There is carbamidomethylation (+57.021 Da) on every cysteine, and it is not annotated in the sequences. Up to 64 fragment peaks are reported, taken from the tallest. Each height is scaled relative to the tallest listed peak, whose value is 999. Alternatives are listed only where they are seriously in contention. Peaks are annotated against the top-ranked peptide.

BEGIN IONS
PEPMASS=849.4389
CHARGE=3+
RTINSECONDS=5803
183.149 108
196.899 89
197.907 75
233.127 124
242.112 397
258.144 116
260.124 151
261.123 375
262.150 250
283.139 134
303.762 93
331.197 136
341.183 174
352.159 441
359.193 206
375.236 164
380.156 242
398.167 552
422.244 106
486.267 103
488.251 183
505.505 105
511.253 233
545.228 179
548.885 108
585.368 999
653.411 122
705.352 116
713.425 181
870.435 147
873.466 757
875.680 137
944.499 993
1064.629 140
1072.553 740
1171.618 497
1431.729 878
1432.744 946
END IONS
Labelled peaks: y2+ (262.150) | y3+ (375.236) | y5+ (585.368) | y6+ (713.425) | y7+ (873.466) | y8+ (944.499) | y9+ (1072.553) | y10+ (1171.618) | y12+ (1431.729) | b3+ (260.124) | b4+ (359.193) | b3-H2O+ (242.112) | b4-H2O+ (341.183) | a4+ (331.197) | int(PY-CO) (233.127) | int(SAV) (258.144) | int(PY) (261.123) | int(PGGA) (283.139) | int(PGGAD) (398.167) | int(PYVQ) (488.251) | int(PGGADL) (511.253) | y12+ 13C (1432.744)
Suggested sequence: TSAVVFPGGADLPYVQACQPIISR [probable, 90%]
Mods: only the fixed ones; Precursor error: -2.0 ppm; Matched intensity: 80%; Backbone bonds with an ion: 11 of 23; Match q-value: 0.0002; Source protein: Biotin--protein ligase (BPL1, P48445); Protein's organism: Saccharomyces cerevisiae; Neutral mass: 2545.295 Da; Residues whose order the peaks leave open: T1-A3, V5-L12, P13-Y14, P20-I21, S23-R24

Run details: Species sampled: Saccharomyces cerevisiae. Experimental condition: strain: S288c (ATCC 204508); material: tryptic digest of whole cells with spiked-in protein digests; spike-in mixture: sample 1. Digested with trypsin. MS/MS on Q Exactive, fragmentation by HCD.